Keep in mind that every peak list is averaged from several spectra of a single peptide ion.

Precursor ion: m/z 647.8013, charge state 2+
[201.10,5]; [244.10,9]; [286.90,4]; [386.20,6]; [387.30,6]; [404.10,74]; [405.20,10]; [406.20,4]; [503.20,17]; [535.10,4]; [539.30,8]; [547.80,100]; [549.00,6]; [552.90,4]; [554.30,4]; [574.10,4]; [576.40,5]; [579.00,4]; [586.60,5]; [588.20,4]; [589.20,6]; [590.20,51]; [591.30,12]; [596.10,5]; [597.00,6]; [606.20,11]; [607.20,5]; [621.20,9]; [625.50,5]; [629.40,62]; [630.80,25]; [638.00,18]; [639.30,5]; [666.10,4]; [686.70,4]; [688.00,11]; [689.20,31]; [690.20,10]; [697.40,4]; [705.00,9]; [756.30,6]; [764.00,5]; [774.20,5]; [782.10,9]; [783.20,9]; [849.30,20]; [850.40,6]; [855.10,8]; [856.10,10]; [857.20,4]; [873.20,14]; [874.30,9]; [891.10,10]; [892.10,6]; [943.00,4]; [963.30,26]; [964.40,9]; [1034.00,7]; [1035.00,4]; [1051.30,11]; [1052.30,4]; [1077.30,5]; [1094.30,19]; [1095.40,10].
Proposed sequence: SIMNC(cam)VSVC(cam)PK
Certainty: very strong
Also possible: nothing close
Theoretical neutral mass: 1293.5880 Da
Taxon: Escherichia coli
Peak labels: y9²⁺ = 547.80, y3 = 404.10, y5 = 590.20, y6 = 689.20, y8 = 963.30, y7 = 849.30, y9 = 1094.30, y4 = 503.20, b8-H2O = 873.20, y5 iso1 = 591.30, b9 = 1051.30, b5 = 606.20, y3 iso1 = 405.20, y6 iso1 = 690.20, y9 iso1 = 1095.40, y8 iso1 = 964.40, y2 = 244.10, b5-NH3 = 589.20, y7 iso1 = 850.40, b2 = 201.10, b7-H2O = 774.20, b5 iso1 = 607.20, y9-NH3 = 1077.30, b9 iso1 = 1052.30, b5-H2O = 588.20

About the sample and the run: Sampled organism(s): Escherichia coli. For these spectra the fragmentation method was CID. Fragments were measured at unit resolution, so match them within 0.5 m/z.